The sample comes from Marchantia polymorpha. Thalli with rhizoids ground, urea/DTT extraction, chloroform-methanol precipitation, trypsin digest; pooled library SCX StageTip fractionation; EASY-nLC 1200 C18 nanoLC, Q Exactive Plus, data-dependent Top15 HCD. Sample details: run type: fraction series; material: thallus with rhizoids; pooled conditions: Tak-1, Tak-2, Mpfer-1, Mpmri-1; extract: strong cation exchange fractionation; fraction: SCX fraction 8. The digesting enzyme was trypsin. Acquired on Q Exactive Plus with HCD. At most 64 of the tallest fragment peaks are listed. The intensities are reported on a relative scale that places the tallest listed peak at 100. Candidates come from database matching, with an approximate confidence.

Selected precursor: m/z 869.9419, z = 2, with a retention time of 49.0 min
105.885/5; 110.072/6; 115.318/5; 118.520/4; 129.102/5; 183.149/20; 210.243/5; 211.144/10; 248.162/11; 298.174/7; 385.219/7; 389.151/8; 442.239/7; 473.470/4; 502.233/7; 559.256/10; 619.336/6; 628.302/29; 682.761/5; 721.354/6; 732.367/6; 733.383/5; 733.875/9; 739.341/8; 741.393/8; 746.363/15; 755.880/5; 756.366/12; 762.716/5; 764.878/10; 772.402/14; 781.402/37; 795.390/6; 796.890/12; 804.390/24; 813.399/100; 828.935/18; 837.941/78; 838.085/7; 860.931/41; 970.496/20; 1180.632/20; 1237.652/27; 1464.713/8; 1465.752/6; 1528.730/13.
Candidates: {"IPSGM[+15.9949]GPITLQGEGHTK": 0.99}
PTMs: oxidation on M5
Formula: C74H123N21O25S
Calculated mass: 1737.8720 Da
Bonds covered: 12 of 16
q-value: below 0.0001
From protein: Pectinesterase (AXG93_812s1110, A0A176W094)
Neutral mass: 1737.869 Da
Interpreted peaks:
* 248.162 = y2
* 385.219 = y3
* 442.239 = y4
* 628.302 = y6
* 756.366 = y7
* 970.496 = y9
* 1180.632 = y11
* 1237.652 = y12
* 619.336 = y12++
* 721.354 = y14++
* 1528.730 = y15
* 764.878 = y15++
* 813.399 = y16++
* 211.144 = b2
* 298.174 = b3
* 502.233 = b5
* 559.256 = b6
* 746.363 = b15++
* 796.890 = b16++
* 129.102 = y1-H2O
* 739.341 = y7-NH3
* 755.880 = y15-H2O++
* 781.402 = y16-CH4SO++
* 804.390 = y16-H2O++
* 183.149 = a2
* 837.941 = precursor-CH4SO++
* 860.931 = precursor-H2O++
* 389.151 = int. PSGM[+15.9949]
* 110.072 = imm(H)